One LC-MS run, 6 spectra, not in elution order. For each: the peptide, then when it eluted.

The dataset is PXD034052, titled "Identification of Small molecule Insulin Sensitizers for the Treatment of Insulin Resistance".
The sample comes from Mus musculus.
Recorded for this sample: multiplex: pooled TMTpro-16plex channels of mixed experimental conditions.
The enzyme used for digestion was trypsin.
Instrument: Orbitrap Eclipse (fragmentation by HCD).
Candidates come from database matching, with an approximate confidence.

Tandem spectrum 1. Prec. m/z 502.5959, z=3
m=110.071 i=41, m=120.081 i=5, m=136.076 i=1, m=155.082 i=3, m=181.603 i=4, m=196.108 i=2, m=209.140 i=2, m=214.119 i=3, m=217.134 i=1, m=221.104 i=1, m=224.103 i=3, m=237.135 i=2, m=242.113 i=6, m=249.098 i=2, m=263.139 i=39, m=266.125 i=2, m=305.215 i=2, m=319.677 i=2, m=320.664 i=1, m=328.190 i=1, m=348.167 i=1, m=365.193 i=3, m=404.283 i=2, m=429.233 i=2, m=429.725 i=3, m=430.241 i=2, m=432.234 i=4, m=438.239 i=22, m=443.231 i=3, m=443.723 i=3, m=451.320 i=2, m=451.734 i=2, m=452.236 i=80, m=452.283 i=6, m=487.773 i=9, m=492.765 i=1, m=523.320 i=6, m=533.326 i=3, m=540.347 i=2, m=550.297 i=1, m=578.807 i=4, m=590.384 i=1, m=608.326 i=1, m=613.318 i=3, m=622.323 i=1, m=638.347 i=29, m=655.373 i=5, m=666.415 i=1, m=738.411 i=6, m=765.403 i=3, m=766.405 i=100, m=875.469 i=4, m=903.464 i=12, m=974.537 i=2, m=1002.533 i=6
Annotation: b4 at 766.405, b5++ at 452.236, imm. H at 110.071, y2 at 263.139, b3 at 638.347, b5 at 903.464, b1 at 452.283, b2 at 523.320, internal PGS at 242.113, a4 at 738.411, b6 at 1002.533, imm. F at 120.081, a5 at 875.469, b8++ at 578.807, b5-H2O++ at 443.231, internal PG at 155.082, internal QHV at 365.193, b9-H2O++ at 613.318, internal PGS-H2O at 224.103, b5-NH3++ at 443.723, internal QH at 266.125, tag ion at 305.215, internal HV-CO at 209.140, a6 at 974.537, internal HV at 237.135, b9++ at 622.323, b7++ at 550.297, b6-H2O++ at 492.765
Suggested sequence: [+304.2071]-FADQHVPGSPF
Estimated confidence: 99%
tR = 35.0 min

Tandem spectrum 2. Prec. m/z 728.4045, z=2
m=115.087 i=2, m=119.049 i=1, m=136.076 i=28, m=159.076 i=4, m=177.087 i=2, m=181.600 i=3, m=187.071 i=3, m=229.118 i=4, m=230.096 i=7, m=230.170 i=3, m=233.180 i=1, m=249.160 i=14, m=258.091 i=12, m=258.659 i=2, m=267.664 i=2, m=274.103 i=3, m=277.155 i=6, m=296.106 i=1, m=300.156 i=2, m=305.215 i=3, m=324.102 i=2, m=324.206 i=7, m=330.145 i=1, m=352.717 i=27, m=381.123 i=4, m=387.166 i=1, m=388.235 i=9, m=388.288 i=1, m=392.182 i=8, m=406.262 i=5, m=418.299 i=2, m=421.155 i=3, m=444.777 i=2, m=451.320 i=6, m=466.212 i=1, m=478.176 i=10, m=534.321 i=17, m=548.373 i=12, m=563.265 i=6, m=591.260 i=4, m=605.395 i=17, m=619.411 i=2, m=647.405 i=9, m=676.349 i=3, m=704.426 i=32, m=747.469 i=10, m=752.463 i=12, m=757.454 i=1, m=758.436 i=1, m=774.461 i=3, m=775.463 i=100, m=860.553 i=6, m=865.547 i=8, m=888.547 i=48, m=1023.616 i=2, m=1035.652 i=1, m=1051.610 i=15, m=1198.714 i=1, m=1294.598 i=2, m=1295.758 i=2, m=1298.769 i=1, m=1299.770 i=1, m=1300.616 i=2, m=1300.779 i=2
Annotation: b5 at 775.463, b6 at 888.547, b4 at 704.426, imm. Y at 136.076, b2 at 534.321, b7 at 1051.610, internal IY-CO at 249.160, a5 at 747.469, b3 at 647.405, internal YID at 392.182, a6 at 860.553, internal IY at 277.155, b1 at 406.262, internal ID at 229.118, y2-H2O at 159.076, tag ion at 305.215, y3-H2O at 274.103, internal DA at 187.071, a7 at 1023.616, a3 at 619.411, y2 at 177.087, internal IDA at 300.156, b5-H2O at 757.454, b5-NH3 at 758.436
Suggested sequence: [+304.2071]-TQLGAIYIDAS
Estimated confidence: 99%
tR = 43.8 min

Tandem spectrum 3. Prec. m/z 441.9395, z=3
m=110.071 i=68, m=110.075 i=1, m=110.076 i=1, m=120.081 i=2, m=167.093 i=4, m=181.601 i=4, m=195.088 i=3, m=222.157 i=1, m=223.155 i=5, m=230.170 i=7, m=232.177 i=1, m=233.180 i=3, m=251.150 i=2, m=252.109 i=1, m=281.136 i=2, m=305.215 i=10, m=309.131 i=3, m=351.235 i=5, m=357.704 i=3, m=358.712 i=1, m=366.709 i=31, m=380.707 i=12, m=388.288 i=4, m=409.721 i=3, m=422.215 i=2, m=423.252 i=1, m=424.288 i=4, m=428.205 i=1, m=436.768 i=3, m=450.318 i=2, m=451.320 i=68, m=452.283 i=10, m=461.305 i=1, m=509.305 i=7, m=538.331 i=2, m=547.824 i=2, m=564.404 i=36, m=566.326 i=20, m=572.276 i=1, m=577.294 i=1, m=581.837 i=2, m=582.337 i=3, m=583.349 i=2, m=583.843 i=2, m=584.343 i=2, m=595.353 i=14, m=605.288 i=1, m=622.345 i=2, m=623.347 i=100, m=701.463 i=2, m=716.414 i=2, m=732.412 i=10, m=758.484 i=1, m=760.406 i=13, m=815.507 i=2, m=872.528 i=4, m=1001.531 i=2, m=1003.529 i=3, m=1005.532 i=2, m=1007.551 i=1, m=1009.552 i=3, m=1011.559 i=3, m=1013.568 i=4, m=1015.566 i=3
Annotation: b4 at 623.347, y1 at 451.320, imm. H at 110.071, y2 at 564.404, b3 at 566.326, a4 at 595.353, b5 at 760.406, b5++ at 380.707, tag ion at 305.215, b1 at 452.283, a5 at 732.412, b2 at 509.305, internal HI-CO at 223.155, y3++ at 351.235, a1 at 424.288, y6 at 872.528, internal GH-CO at 167.093, internal GH at 195.088, internal GGGH at 309.131, y6++ at 436.768, imm. F at 120.081, y3 at 701.463, a3 at 538.331, y5 at 815.507, internal HI at 251.150, internal GGH at 252.109, y4 at 758.484
Suggested sequence: [+304.2071]-FGGGHIK[+304.2071]
Estimated confidence: 99%
tR = 11.5 min

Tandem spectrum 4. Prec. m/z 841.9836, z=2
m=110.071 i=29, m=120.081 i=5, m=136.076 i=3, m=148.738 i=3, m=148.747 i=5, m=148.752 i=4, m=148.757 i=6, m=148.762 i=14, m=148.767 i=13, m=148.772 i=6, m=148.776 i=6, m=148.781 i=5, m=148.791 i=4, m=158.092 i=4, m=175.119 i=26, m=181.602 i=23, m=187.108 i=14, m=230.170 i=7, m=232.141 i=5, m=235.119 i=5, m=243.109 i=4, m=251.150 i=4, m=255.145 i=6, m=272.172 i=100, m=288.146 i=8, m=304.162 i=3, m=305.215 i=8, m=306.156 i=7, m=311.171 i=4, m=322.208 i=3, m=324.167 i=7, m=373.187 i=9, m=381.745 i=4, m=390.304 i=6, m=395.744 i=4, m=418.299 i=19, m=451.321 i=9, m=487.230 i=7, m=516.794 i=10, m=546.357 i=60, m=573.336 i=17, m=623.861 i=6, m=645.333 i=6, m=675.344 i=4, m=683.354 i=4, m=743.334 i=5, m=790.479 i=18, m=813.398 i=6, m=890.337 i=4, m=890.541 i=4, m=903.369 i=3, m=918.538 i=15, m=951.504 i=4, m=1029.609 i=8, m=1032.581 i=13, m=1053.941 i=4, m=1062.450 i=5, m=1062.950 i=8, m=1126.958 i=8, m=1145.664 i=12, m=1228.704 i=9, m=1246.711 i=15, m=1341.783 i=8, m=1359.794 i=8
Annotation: b2 at 546.357, imm. H at 110.071, b1 at 418.299, b4 at 790.479, b5 at 918.538, b8 at 1246.711, y2 at 187.108, b6 at 1032.581, b7 at 1145.664, b8-H2O at 1228.704, internal QPF at 373.187, b9-H2O at 1341.783, tag ion at 305.215, b9 at 1359.794, y3-H2O at 306.156, y3 at 324.167, internal PFQN at 487.230, a1 at 390.304, imm. F at 120.081, a5 at 890.541
Suggested sequence: [+304.2071]-IQPFQNLTLHPA
Estimated confidence: 99%
tR = 53.1 min

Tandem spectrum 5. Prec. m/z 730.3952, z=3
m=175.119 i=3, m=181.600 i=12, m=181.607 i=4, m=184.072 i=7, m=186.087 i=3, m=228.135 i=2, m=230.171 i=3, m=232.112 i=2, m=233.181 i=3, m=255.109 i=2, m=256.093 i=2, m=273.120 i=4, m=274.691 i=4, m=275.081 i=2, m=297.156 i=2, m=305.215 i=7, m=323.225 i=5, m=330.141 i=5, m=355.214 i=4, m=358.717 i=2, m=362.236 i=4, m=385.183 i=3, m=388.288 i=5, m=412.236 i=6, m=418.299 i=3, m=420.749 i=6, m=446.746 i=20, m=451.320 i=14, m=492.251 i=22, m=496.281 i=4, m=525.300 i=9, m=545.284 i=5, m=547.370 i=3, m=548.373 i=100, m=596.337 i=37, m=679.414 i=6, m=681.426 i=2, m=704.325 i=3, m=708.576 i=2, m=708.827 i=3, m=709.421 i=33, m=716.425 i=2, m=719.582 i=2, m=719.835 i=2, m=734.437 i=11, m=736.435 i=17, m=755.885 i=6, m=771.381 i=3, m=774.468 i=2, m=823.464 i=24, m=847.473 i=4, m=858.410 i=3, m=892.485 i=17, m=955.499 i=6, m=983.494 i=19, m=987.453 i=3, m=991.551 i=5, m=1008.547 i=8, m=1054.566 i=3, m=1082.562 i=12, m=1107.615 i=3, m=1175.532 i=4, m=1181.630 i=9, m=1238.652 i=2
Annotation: y2 at 548.373, b3 at 596.337, b4 at 709.421, b5 at 823.464, b6 at 983.494, y4 at 736.435, y1 at 451.320, b7 at 1082.562, b2 at 525.300, b8 at 1181.630, y7 at 1008.547, tag ion at 305.215, a6 at 955.499, y3 at 679.414, internal GSQG at 330.141, internal GSQ at 273.120, y5-NH3 at 847.473, y2++ at 274.691, b1 at 362.236, a7 at 1054.566, y8 at 1107.615, internal QG at 186.087, internal NC[+57.0215] at 275.081, internal LN at 228.135, b9 at 1238.652, internal GSQ-H2O at 255.109, a4 at 681.426
Suggested sequence: [+304.2071]-GYALNC[+57.0215]VVGSQGMPK[+304.2071]
Estimated confidence: 99%
tR = 37.6 min

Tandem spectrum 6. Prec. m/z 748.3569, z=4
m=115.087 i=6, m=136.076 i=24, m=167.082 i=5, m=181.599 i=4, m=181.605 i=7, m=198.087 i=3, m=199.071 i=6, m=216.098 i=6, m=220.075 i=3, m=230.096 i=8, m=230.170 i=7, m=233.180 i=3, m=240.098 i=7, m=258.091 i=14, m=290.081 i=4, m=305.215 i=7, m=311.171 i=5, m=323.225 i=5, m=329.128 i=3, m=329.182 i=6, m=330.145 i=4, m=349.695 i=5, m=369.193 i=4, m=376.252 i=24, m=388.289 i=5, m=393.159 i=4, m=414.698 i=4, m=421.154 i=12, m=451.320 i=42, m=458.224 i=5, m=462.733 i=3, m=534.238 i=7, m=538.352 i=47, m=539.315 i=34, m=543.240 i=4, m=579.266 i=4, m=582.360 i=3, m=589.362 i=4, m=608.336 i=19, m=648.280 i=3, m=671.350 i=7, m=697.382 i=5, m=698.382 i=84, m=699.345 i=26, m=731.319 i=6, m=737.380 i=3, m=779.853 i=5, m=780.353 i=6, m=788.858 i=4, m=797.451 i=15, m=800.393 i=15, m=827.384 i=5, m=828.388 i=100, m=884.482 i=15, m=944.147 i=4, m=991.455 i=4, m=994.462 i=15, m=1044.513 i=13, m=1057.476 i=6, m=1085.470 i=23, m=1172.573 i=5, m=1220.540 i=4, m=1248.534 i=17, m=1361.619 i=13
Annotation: b4 at 828.388, y3 at 698.382, y2 at 538.352, y1 at 451.320, b2 at 539.315, b3 at 699.345, b1 at 376.252, imm. Y at 136.076, b6 at 1085.470, b7 at 1248.534, a4 at 800.393, y5 at 884.482, y4 at 797.451, internal PC[+57.0215] at 258.091, b8 at 1361.619, y6 at 1044.513, internal PC[+57.0215]Y at 421.154, internal PC[+57.0215]-CO at 230.096, a3 at 671.350, tag ion at 305.215, internal PC[+57.0215]YI at 534.238, internal INT at 329.182, a6 at 1057.476, internal NT at 216.098, y7 at 1172.573, y3++ at 349.695, internal INT-H2O at 311.171, internal NTLE at 458.224, internal C[+57.0215]E at 290.081, a7 at 1220.540, internal PC[+57.0215]YIN at 648.280, internal NT-H2O at 198.087
Suggested sequence: [+304.2071]-AYC[+57.0215]EPC[+57.0215]YINTLEQC[+57.0215]SVC[+57.0215]SK[+304.2071]
Estimated confidence: 99%
tR = 39.9 min